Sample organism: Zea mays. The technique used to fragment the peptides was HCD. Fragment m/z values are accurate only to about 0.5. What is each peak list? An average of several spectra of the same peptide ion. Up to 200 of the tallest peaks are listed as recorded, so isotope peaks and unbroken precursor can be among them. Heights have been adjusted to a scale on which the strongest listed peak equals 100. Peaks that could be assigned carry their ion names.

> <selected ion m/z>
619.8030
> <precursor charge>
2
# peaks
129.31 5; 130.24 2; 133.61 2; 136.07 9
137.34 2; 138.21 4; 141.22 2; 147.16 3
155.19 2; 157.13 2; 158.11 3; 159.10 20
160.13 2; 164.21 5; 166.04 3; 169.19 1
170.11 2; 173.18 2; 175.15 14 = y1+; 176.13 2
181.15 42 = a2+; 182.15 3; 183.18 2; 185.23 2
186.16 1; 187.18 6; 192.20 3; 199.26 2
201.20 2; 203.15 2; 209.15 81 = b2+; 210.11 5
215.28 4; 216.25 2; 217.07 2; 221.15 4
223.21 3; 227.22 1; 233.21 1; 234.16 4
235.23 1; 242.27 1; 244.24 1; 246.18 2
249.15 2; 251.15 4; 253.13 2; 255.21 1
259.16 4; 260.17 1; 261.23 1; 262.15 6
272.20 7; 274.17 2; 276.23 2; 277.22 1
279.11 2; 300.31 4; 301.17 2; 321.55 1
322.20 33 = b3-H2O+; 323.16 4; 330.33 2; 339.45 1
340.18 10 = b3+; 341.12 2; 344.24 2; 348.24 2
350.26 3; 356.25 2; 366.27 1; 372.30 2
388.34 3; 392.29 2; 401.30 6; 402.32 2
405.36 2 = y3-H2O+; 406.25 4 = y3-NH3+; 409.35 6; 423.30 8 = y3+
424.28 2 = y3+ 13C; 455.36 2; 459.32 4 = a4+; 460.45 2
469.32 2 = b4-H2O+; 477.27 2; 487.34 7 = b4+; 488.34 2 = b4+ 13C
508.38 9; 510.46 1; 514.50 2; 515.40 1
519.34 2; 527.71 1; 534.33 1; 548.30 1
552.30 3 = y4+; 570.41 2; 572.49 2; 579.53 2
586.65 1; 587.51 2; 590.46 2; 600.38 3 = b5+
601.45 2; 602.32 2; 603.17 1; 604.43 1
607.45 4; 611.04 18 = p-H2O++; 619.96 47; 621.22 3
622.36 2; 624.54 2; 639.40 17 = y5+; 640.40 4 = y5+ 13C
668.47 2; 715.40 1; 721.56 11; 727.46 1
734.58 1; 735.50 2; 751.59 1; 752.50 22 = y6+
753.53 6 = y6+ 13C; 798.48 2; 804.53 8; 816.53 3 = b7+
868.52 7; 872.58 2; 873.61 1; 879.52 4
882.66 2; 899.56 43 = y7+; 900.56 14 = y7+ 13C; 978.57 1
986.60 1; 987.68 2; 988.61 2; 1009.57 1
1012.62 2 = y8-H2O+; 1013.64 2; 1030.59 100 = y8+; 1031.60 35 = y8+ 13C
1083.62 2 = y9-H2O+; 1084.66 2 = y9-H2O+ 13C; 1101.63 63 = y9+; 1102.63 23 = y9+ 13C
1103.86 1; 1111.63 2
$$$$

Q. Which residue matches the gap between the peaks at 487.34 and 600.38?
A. The distance between the peaks is 113.04, which fits the residue mass of leucine or isoleucine (L/I), 113.08.

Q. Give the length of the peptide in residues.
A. A total of 10 residues.

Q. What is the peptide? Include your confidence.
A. HAMFLSEFTR (confident, 99%)

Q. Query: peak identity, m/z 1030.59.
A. At m/z 1030.59 the ion is y8+, which denotes the last 8 residues (MFLSEFTR), charge 1+.

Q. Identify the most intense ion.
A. The signal at m/z 1030.59 is annotated y8+: the last 8 residues (MFLSEFTR), charge 1+.

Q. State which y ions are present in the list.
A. y1, y3, y4, y5, y6, y7, y8 and y9.